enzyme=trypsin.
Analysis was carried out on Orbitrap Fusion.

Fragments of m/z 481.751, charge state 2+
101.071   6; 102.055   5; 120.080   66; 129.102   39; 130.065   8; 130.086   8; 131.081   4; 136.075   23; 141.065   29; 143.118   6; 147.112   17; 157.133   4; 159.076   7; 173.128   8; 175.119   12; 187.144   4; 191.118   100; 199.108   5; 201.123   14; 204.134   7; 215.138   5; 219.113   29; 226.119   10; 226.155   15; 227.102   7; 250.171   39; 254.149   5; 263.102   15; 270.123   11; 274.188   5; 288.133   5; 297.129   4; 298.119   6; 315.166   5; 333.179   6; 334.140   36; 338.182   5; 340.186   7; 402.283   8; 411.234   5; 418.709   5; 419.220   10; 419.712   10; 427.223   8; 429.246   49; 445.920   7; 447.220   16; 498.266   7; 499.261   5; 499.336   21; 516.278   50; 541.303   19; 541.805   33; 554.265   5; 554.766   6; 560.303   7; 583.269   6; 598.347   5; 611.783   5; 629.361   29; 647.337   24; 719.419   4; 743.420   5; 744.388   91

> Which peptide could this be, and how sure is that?
- AFDISPQGK - secure

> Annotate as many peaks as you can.
ion	m/z
imm(Q)	101.07
imm(F)	120.08
y1-H2O	129.10
y1-NH3	130.09
y1	147.11
IS-CO internal	173.13
a2	191.12
IS internal	201.12
y2	204.13
b2	219.11
PQ internal	226.12
FD internal	263.10
y3-NH3	315.17
b3	334.14
y4-H2O	411.23
y4	429.25
b4	447.22
y5-H2O	498.27
y5	516.28
y6	629.36
y7	744.39

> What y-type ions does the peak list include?
y1, y2, y4, y5, y6 and y7.